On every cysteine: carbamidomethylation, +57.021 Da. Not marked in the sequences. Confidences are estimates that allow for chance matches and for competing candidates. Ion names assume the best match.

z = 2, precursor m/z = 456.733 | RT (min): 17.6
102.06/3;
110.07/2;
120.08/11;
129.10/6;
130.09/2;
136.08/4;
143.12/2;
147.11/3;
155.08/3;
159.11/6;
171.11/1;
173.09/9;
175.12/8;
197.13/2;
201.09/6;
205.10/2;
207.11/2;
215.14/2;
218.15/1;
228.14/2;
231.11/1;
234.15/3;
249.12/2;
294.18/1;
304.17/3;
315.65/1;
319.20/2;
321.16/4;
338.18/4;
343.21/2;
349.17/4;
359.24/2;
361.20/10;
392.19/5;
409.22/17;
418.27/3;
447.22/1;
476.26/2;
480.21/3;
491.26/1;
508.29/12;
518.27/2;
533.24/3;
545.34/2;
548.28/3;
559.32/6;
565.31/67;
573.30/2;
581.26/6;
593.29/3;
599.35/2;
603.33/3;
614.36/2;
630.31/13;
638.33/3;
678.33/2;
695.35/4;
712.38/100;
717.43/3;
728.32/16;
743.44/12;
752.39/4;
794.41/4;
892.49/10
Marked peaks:
712.38: y6+
565.31: y5+
409.22: y3+
508.29: y4+
120.08: immonium F
173.09: a2+
175.12: y1+
201.09: b2+
392.19: y3-NH3+
321.16: y2-NH3+
136.08: immonium Y
695.35: y6-NH3+
338.18: y2+
304.17: int. FGV
102.06: immonium E
548.28: y5-NH3+
205.10: int. FG
143.12: int. VA-CO
228.14: int. GVA
171.11: int. VA
491.26: y4-NH3+
Best hit: AEFGVAYR [0.99]
Molecular formula: C42H61N11O12 | Bond coverage: 6 of 7 | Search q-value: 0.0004 | Protein match: C-22 sterol desaturase (PPAR00522_LOCUS12747, A0A7S0V0I1) | Precursor neutral mass: 911.451 Da

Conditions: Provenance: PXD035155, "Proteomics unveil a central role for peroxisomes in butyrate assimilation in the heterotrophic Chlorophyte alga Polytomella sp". Sample from Polytomella sp. SAG 198.80. Recorded for this sample: strain: SAG 198.80; material: cells; medium: HBP medium with butyrate (1 gC/L); time: exponential growth phase. Digestion: trypsin. Which instrument? Q Exactive HF.